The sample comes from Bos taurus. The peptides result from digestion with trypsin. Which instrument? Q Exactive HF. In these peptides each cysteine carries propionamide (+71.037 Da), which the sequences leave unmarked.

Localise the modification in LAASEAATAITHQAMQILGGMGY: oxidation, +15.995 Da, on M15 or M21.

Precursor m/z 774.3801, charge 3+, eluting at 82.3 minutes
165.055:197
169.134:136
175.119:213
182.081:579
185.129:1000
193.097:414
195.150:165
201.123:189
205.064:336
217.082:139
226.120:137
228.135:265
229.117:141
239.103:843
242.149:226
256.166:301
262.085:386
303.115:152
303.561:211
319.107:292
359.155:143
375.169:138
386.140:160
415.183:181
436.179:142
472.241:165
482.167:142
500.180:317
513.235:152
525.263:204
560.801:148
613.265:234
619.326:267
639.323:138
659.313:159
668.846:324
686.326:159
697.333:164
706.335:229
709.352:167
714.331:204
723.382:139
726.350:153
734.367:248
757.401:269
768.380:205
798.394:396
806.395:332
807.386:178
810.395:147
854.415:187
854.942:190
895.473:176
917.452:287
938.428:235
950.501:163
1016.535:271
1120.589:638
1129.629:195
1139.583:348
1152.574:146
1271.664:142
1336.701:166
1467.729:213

For y5 at 500.180, b15²⁺ at 734.367 and b16²⁺ at 798.394, M21 gives a match and placement on M15 gives none. Assigned site M21: LAASEAATAITHQAMQILGGM[Oxidation]GY.

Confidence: 99%
Identified fragments:
m/z 185.13: b2
m/z 239.10: y2
m/z 182.08: y1
m/z 798.39: b16²⁺
m/z 262.09: int GGM[Oxidation]
m/z 668.85: b14²⁺
m/z 500.18: y5
m/z 256.17: b3
m/z 319.11: int GGM[Oxidation]G
m/z 228.14: int LGG
m/z 734.37: b15²⁺
m/z 613.27: y6
m/z 1467.73: b15
m/z 768.38: y14²⁺
m/z 525.26: b6-H2O
m/z 854.94: b17²⁺
m/z 854.42: y8
m/z 1336.70: b14
m/z 472.24: b5
m/z 386.14: y3
m/z 726.35: y7
m/z 359.16: int AASE
m/z 375.17: int LGGM[Oxidation]